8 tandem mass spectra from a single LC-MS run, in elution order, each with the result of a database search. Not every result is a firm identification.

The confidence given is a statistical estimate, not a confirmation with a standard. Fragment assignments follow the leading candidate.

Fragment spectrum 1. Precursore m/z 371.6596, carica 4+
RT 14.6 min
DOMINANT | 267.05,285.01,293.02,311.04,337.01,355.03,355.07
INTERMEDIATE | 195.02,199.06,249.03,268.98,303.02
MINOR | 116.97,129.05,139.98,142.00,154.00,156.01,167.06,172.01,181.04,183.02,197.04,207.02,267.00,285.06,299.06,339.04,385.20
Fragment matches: [(385.20, "y7^2")]
Putative IDs:
* M[Oxidation]HEGDEGPGHHHK (0.30)
Measured neutral mass: 1482.609 Da

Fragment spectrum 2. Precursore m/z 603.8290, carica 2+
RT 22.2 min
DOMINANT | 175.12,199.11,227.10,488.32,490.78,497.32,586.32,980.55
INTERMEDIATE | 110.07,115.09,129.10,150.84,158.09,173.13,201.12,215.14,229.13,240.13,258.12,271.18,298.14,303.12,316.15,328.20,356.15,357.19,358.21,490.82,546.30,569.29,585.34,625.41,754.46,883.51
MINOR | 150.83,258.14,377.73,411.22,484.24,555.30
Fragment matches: [(158.09, "y1-NH3"), (175.12, "y1"), (199.11, "a2"), (227.10, "b2"), (240.13, "internal-EK-H2O"), (258.14, "internal-EK"), (356.15, "internal-EPE"), (377.73, "y6^2"), (484.24, "internal-PEEK"), (490.78, "y8^2"), (497.32, "y4"), (546.30, "y9-H2O^2"), (555.30, "y9^2"), (625.41, "y5"), (754.46, "y6"), (883.51, "y7"), (980.55, "y8")]
Putative IDs:
* PEPEEKPKPR (0.99)
Bonds covered: 7 of 9
Measured neutral mass: 1205.643 Da
Order taken from the database: P7-P9

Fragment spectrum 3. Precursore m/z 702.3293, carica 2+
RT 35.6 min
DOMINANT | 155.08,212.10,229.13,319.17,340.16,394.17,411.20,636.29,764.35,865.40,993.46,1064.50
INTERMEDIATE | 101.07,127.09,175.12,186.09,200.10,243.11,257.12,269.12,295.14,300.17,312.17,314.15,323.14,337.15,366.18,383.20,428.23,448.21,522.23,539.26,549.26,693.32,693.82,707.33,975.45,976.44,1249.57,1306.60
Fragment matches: [(101.07, "immonium Q"), (127.09, "a2"), (155.08, "b2"), (175.12, "y1"), (186.09, "internal-GQ"), (200.10, "internal-QA"), (212.10, "b3"), (243.11, "internal-GGQ"), (257.12, "internal-GQA"), (312.17, "a4"), (314.15, "internal-GGQA"), (319.17, "y3"), (323.14, "b4-NH3"), (340.16, "b4"), (383.20, "a5"), (394.17, "b5-NH3"), (411.20, "b5"), (448.21, "y4"), (522.23, "b6-NH3"), (539.26, "b6"), (549.26, "y5"), (636.29, "y6"), (693.32, "parent-H2O^2"), (693.82, "parent-NH3^2"), (707.33, "y7"), (764.35, "y8"), (865.40, "y9"), (975.45, "y10-H2O"), (976.44, "y10-NH3"), (993.46, "y10"), (1064.50, "y11"), (1249.57, "y13"), (1306.60, "y14")]
Putative IDs:
* PGGQAQTGASTESGR (0.99)
Bonds covered: 13 of 14
Measured neutral mass: 1402.644 Da
Order taken from the database: S13-G14

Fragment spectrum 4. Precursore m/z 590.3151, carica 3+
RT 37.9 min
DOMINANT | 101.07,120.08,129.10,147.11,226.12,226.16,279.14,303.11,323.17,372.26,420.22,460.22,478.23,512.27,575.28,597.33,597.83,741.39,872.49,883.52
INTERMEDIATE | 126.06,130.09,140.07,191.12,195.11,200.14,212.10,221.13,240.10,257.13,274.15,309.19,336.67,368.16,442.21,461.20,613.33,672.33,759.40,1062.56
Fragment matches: [(101.07, "a1"), (120.08, "immonium F"), (129.10, "y1-H2O"), (130.09, "y1-NH3"), (147.11, "y1"), (212.10, "b2-H2O"), (323.17, "internal-PPQ"), (420.22, "internal-PPPQ"), (460.22, "b4-H2O"), (461.20, "b4-NH3"), (478.23, "b4"), (575.28, "b5"), (597.83, "y10^2"), (613.33, "y5-NH3"), (672.33, "b6"), (759.40, "y6"), (872.49, "y7")]
Putative IDs:
* QTFTPPPQLQ[Deamidated]QQQVK (0.55)
* QTFTPPPQLQQ[Deamidated]QQVK (0.15)
* QTFTPPPQLQQQ[Deamidated]QVK (0.10)
* QTFTPPPQLQQQQ[Deamidated]VK (0.10)
Measured neutral mass: 1767.923 Da

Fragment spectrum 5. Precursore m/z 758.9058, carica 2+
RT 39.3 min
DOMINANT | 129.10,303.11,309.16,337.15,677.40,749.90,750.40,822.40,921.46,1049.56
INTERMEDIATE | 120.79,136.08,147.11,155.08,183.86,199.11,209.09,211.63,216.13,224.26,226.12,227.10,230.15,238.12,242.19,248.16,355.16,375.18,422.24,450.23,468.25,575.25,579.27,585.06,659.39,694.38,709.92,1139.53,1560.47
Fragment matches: [(129.10, "y1-H2O"), (136.08, "immonium Y"), (147.11, "y1"), (155.08, "internal-PG"), (199.11, "a2"), (209.09, "b2-H2O"), (226.12, "internal-PGA"), (227.10, "b2"), (230.15, "y2-H2O"), (242.19, "internal-IK"), (248.16, "y2"), (337.15, "b4-H2O"), (355.16, "b4"), (450.23, "b5-H2O"), (468.25, "b5"), (575.25, "internal-PEQGY"), (579.27, "y5-NH3"), (677.40, "b7-H2O"), (694.38, "y13^2"), (749.90, "parent-H2O^2"), (750.40, "parent-H2O^2 isotope"), (822.40, "y7"), (921.46, "y8"), (1049.56, "b10")]
Putative IDs:
* EPGAIKVPEQGYTK (0.99)
Bonds covered: 9 of 13
Measured neutral mass: 1515.797 Da
Order taken from the database: G3-A4, P8-Q10, G11-Y12

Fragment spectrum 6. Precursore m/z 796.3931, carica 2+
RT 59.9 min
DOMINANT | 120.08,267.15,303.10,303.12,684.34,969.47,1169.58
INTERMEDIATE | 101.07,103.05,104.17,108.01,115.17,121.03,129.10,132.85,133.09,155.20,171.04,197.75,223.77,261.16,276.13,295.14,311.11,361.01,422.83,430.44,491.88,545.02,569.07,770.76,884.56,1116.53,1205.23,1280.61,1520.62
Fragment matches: [(101.07, "immonium Q"), (120.08, "immonium F"), (129.10, "y1-H2O"), (261.16, "y2"), (267.15, "a2"), (295.14, "b2"), (684.34, "y5"), (969.47, "y8"), (1169.58, "y10"), (1280.61, "y11-NH3")]
Putative IDs:
* FFQSLDGIM[Dioxidation]FINK (0.40)
Measured neutral mass: 1590.772 Da

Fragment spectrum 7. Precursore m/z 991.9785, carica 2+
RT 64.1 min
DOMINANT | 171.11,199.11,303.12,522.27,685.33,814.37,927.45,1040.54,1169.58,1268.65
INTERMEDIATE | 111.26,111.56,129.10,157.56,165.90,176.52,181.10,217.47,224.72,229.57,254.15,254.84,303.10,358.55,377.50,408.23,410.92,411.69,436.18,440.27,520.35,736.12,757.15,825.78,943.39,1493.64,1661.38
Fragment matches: [(129.10, "y1-H2O"), (408.23, "y3"), (522.27, "y4"), (685.33, "y5"), (814.37, "b8"), (927.45, "y7"), (943.39, "b9"), (1040.54, "y8"), (1169.58, "b11"), (1268.65, "y10")]
Putative IDs:
* SGPTEDQVEILEYNFNK (0.90)
Bonds covered: 8 of 16
Measured neutral mass: 1981.942 Da
Order taken from the database: S1-Q7, F15-K17

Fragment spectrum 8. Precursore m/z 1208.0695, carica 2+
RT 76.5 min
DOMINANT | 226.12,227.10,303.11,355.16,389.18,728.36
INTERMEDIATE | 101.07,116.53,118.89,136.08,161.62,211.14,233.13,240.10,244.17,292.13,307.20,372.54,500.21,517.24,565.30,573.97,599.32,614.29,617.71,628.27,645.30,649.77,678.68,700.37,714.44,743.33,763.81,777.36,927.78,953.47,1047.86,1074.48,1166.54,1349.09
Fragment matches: [(101.07, "immonium Q"), (136.08, "immonium Y"), (227.10, "b2"), (355.16, "b3"), (389.18, "internal-YPQ"), (517.24, "internal-QPYQ"), (565.30, "b5"), (599.32, "internal-PLYPQ"), (614.29, "internal-PQPYQ"), (645.30, "internal-PQYQQ"), (700.37, "a6"), (728.36, "b6"), (777.36, "internal-PYQPQY"), (953.47, "b8"), (1074.48, "y8")]
Putative IDs:
* PEQPLYPQPYQPQYQQYTF (0.90)
Bonds covered: 6 of 18
Measured neutral mass: 2414.124 Da
Order taken from the database: P1-E2, P4-L5, P7-Q8, P9-Q11, P12-F19

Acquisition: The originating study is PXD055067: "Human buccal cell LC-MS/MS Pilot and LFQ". In terms of species, the sample is from Homo sapiens. The peptides come from proteins digested with trypsin. The fragmentation method was HCD, and the measurements were made on Q Exactive HF-X.